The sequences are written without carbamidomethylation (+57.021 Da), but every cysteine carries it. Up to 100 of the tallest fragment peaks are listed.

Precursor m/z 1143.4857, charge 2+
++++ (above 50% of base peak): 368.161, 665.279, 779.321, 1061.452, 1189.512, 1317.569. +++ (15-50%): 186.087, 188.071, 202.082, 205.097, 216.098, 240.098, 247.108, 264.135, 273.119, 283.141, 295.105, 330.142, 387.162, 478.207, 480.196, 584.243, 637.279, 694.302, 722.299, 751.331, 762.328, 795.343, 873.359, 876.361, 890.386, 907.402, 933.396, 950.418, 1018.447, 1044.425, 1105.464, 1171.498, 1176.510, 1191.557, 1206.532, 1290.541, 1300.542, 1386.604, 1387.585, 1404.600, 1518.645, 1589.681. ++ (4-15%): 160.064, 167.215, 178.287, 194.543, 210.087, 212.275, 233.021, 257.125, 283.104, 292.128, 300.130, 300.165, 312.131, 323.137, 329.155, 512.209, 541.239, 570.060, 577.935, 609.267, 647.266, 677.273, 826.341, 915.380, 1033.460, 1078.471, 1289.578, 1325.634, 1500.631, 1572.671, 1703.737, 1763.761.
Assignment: GGGQGGGGHGGPGQQQSNANSQYW
Probability correct: 99%
Modifications: none | Precursor mass error: -1.1 ppm | Intensity explained: 68% | Backbone bonds with an ion: 14 of 23 | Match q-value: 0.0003 | From protein: Cytotoxic granule-associated RNA binding protein tiar-1 (tiar-1, Q95QV8) | Protein positions: 349-372 | Species: Caenorhabditis elegans | Precursor neutral mass: 2284.957 Da | Order taken from the database: G1-Q4, G5-H9, P12-G13, S21-Q22
Fragment matches:
| m/z | ion |
|---|---|
| 186.087 | internal GQ |
| 202.082 | internal SN |
| 205.097 | y(1) |
| 216.098 | internal QS |
| 257.125 | internal QQ |
| 264.135 | internal QY-CO |
| 273.119 | internal SNA |
| 283.104 | b(4)-NH3 |
| 283.141 | internal PGQ |
| 292.128 | internal QY |
| 300.130 | b(4) |
| 312.131 | internal QSN-H2O |
| 330.142 | internal QSN |
| 368.161 | y(2) |
| 387.162 | internal SNAN |
| 478.207 | y(3)-H2O |
| 637.279 | a(9) |
| 647.266 | b(9)-H2O |
| 665.279 | b(9) |
| 694.302 | a(10) |
| 722.299 | b(10) |
| 779.321 | b(11) |
| 795.343 | b(19) 2+ |
| 915.380 | b(13)-H2O |
| 933.396 | b(13) |
| 1033.460 | a(14) |
| 1044.425 | b(14)-NH3 |
| 1061.452 | b(14) |
| 1171.498 | b(15)-H2O |
| 1189.512 | b(15) |
| 1289.578 | a(16) |
| 1300.542 | b(16)-NH3 |
| 1317.569 | b(16) |
| 1386.604 | b(17)-H2O |
| 1387.585 | b(17)-NH3 |
| 1404.600 | b(17) |
| 1500.631 | b(18)-H2O |
| 1518.645 | b(18) |
| 1572.671 | b(19)-NH3 |
| 1589.681 | b(19) |
| 1703.737 | b(20) |

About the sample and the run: Biological source: Caenorhabditis elegans. Recorded for this sample: strain: syp-4::ha(ie29); gfp::cosa-1(meIs8); genotype: HA-tagged SYP-4, GFP-tagged COSA-1; material: meiotic nuclei from germline; time: young adult (48 hours after L1); medium: peptone-enriched nematode growth medium with E. coli OP50; treatment: bait: anti-HA antibody (SYP-4::HA); extract: anti-HA immunoprecipitation, in-gel digestion. Digestion was done with chymotrypsin.